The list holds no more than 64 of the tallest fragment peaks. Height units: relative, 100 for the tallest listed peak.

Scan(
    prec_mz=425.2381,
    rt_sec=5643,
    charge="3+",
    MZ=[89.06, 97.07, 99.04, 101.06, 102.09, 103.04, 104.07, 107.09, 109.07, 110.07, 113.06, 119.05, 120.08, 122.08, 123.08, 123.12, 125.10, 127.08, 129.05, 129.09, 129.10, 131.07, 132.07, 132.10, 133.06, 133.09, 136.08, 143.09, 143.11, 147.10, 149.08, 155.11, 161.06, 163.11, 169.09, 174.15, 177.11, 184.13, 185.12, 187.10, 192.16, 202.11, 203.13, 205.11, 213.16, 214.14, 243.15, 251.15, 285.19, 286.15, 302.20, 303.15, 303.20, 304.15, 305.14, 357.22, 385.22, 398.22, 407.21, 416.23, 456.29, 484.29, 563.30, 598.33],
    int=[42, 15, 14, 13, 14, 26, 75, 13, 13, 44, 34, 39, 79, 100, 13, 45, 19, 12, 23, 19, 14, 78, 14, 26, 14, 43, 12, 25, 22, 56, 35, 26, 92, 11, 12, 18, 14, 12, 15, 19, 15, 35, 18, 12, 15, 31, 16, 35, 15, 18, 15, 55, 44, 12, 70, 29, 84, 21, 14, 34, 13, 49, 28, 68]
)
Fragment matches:
mz,ion
303.15,y2 +HF
416.23,y3 +L
563.30,y4 +F
286.15,b2 +RE
385.22,b3 +V
484.29,b4 +V
598.33,b5 +N
398.22,y3-H2O
357.22,a3
456.29,a4
110.07,imm H
120.08,imm F
Call: REVVNLFLHF
Conf.: very strong
Modified residues: none | Molecular formula: C61H92N16O14 | Calculated monoisotopic mass: 1272.6979 Da | Explained intensity: 27% | Bond coverage: 7 of 9 | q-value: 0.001 | Order not shown by the fragments: R1-E2, H9-F10

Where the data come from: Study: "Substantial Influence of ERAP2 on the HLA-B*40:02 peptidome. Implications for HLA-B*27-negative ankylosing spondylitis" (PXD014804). Species of origin: Homo sapiens. The peptides under study were measured in the absence of a protease digestion step. Instrument: Q Exactive (fragmentation by HCD).